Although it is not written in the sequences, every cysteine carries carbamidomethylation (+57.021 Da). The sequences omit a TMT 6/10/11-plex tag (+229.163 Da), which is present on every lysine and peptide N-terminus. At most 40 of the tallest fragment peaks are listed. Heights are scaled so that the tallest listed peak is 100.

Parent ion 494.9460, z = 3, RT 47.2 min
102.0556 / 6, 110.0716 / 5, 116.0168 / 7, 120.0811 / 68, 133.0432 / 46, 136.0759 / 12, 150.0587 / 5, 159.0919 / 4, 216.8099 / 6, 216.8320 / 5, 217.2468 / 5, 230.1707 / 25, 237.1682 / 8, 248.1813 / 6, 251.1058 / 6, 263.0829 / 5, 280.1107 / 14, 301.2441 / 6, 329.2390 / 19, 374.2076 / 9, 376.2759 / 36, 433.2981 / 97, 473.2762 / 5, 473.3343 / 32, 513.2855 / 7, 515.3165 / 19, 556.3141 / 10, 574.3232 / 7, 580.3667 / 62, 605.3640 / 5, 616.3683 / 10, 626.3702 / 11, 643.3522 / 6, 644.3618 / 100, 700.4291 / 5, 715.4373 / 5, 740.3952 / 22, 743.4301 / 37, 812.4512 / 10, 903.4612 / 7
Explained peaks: 376.2759 y(1) | 433.2981 y(2) | 580.3667 y(3) | 740.3952 y(4) | 329.2390 b(1) | 515.3165 b(2) | 644.3618 b(3) | 743.4301 b(4) | 903.4612 b(5) | 301.2441 a(1) | 616.3683 a(3) | 715.4373 a(4) | 102.0556 immonium E | 120.0811 immonium F | 133.0432 immonium C(cam) | 159.0919 immonium W | 230.1707 cleaved tag
Proposed sequence: VWEVCFGK [secure]
Chemical formula: C64[13C]8H109N13[15N]2O16S | Mass error: +3.7 ppm | Share of listed intensity explained: 75% | Bonds covered: 7 of 7 | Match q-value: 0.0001 | Protein match: Transducin beta-like protein 2 (Tbl2, A6J0E6) | Observed mass: 1481.816 Da | Residues whose order the peaks leave open: none

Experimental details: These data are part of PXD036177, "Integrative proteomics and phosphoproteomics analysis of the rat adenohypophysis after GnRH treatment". The biological material was derived from Rattus norvegicus. Conditions of this sample: material: adenohypophysis; multiplexed conditions: negative control and GnRH (gonadorelin) treated. The proteins underwent trypsin digestion. Fragmentation by HCD; spectra measured on Q Exactive HF.